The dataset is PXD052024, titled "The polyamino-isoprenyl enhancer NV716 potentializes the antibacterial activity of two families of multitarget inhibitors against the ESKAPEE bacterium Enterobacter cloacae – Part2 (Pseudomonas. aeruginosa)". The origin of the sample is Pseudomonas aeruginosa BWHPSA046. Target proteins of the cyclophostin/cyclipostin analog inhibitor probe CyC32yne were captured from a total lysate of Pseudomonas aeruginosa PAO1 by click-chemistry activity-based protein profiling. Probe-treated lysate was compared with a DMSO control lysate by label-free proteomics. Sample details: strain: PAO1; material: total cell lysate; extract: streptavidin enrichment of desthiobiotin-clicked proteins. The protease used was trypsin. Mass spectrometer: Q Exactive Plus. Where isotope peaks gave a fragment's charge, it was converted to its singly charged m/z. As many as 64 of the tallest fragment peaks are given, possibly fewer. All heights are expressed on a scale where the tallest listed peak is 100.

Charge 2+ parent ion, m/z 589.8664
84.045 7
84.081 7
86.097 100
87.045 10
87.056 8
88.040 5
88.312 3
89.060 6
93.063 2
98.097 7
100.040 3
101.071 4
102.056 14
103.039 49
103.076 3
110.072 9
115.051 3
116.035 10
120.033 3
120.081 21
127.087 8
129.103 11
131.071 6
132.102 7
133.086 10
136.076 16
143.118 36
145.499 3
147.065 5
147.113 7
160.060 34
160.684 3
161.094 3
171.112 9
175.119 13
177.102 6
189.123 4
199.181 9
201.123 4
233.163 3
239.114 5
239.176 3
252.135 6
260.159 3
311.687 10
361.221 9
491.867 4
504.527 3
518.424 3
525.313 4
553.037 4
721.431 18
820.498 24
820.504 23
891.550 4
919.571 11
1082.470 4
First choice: RTPGLPVVVAGI
ID confidence: very strong, 99%
PTMs: none
Molecular formula: C54H95N15O14
Theoretical neutral mass: 1177.7183 Da
Precursor mass error: -0.0 ppm
Explained intensity: 33%
Backbone bonds with an ion: 7 of 11
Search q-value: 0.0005
Neutral mass: 1177.718 Da
Order taken from the database: R1-L5
Fragment assignments: immonium L/I at 86.097, y1+ at 132.102, y2-H2O+ at 171.112, y2+ at 189.123, y3+ at 260.159, b6++ at 311.687, b7++ at 361.221, b5+ at 525.313, b7+ at 721.431, b8+ at 820.504, b9+ at 919.571